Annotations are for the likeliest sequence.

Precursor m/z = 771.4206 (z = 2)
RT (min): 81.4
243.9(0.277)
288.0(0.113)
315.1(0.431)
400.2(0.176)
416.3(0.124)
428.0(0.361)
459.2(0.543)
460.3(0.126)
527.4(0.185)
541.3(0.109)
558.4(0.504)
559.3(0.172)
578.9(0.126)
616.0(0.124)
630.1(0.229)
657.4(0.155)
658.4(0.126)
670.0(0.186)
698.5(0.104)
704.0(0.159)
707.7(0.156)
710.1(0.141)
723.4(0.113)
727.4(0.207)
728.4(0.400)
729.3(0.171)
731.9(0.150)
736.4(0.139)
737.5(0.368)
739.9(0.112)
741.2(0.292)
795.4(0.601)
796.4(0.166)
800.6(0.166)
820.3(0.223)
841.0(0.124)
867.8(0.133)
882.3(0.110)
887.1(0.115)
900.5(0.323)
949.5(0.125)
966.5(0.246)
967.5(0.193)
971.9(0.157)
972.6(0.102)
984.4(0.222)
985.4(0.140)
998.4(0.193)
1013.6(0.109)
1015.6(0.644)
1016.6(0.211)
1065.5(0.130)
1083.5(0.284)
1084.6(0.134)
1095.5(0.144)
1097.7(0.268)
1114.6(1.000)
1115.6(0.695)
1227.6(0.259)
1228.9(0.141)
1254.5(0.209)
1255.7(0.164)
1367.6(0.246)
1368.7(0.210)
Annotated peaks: {"288.0": "y2+ +LR", "459.2": "y3+ +K[+43.0058]", "558.4": "y4+ +V", "657.4": "y5+ +V", "900.5": "y7+ +EN", "1015.6": "y8+ +D", "1114.6": "y9+ +V", "1227.6": "y10+ +I", "243.9": "b2+ +DQ", "315.1": "b3+ +A", "428.0": "b4+ +I", "527.4": "b5+ +V", "984.4": "b9+", "1083.5": "b10+ +V", "1254.5": "b11+ +K[+43.0058]", "1367.6": "b12+ +L", "541.3": "y4-NH3+", "998.4": "y8-NH3+", "1065.5": "b10-H2O+", "400.2": "a4+", "460.3": "y3+ iso1", "559.3": "y4+ iso1", "985.4": "b9+ iso1", "1016.6": "y8+ iso1", "1084.6": "b10+ iso1", "1115.6": "y9+ iso1", "1368.7": "b12+ iso1"}
Suggested sequence: DQAIVDENVVK[+43.0058]LR
Estimated confidence: probable
Other possibilities: none in contention
Formula: C65H112N20O23
Monoisotopic mass: 1540.8209 Da
Precursor error: +3.7 ppm
Matched intensity: 55%
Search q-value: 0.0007
Measured neutral mass: 1540.827 Da

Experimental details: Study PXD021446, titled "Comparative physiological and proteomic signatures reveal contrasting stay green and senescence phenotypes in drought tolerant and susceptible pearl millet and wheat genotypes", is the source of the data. The study's record names Triticum aestivum and [Pennisetum] glaucum subsp. monodii. Conditions of this sample: extract: total protein, SDS-PAGE pre-fractionated, in-gel tryptic digest. For digestion, trypsin was used. Instrument used: LTQ Orbitrap Elite. Fragmentation used: CID. Expect fragment mass errors of up to 0.5 m/z.